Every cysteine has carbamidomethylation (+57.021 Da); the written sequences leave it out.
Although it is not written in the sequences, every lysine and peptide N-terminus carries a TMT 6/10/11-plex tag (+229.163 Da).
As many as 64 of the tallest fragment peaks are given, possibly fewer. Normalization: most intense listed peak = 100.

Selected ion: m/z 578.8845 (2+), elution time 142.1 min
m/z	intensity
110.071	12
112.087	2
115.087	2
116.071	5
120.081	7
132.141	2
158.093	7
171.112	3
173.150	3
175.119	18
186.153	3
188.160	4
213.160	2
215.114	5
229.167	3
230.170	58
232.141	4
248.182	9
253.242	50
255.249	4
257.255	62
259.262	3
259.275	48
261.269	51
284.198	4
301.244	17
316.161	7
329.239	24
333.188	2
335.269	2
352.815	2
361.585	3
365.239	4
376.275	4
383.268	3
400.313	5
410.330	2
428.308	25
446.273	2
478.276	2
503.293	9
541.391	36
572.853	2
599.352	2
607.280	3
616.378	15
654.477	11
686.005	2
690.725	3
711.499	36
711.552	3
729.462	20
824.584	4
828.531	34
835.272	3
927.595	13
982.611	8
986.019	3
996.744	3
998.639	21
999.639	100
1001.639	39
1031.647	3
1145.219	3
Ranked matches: {"VVILGLTGR": "99%"}
Modified residues: only the fixed ones
Calculated mass: 1155.7542 Da
Bond coverage: 8 of 8
Protein's organism: Mytilus galloprovincialis
Labelled peaks: {"immonium R-NH3": 112.09, "y1-NH3": 158.09, "y1": 175.12, "y2-NH3": 215.11, "whole tag": 230.17, "y2": 232.14, "int ILG": 284.20, "a1": 301.24, "y3-NH3": 316.16, "b1": 329.24, "y3": 333.19, "y7^2": 365.24, "int VILG": 383.27, "a2": 400.31, "b2": 428.31, "y4": 446.27, "y5": 503.29, "b3": 541.39, "y6-NH3": 599.35, "y6": 616.38, "b4": 654.48, "b5": 711.50, "y7": 729.46, "b6": 824.58, "y8": 828.53}

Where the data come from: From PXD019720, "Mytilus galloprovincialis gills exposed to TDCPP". Biological source: Mytilus galloprovincialis. The sample: run type: fraction series; material: gills; mixed conditions: control, solvent control (acetone) and TDCPP 10 µg/L at 7 and 28 days; extract: high pH reversed-phase peptide fraction; fraction: fraction 8. Digestion protease: trypsin. Source instrument: LTQ Orbitrap Elite.